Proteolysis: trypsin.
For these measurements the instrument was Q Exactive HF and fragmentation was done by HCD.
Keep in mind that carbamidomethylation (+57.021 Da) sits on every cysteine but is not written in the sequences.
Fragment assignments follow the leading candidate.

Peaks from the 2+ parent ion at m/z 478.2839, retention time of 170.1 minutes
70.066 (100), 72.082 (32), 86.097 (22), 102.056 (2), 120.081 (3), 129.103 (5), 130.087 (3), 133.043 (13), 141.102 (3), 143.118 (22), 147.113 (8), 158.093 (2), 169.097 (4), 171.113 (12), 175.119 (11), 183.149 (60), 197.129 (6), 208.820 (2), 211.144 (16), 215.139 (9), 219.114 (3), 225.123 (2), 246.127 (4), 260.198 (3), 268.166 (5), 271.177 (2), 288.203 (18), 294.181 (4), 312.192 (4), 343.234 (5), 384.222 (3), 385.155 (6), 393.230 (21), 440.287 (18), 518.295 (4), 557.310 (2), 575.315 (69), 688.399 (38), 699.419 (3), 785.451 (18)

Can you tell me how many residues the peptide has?
9 residues long.

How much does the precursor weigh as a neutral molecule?
954.553 Da, which is the difference m/z − 1.00728 multiplied by 2.

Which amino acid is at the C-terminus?
That is arginine (R).

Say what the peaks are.
175.12 = y1, 288.20 = y2, 518.30 = y4, 575.32 = y5, 688.40 = y6, 785.45 = y7, 393.23 = y7++, 171.11 = b2, 268.17 = b3, 158.09 = y1-NH3, 271.18 = y2-NH3, 557.31 = y5-H2O, 384.22 = y7-H2O++, 143.12 = a2, 141.10 = AP-CO internal, 169.10 = AP internal, 183.15 = PL-CO internal, 211.14 = PL internal, 70.07 = Imm-P, 72.08 = Imm-V, 86.10 = Imm-L/I, 102.06 = Imm-E

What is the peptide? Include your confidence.
VAPLGTELR, 99%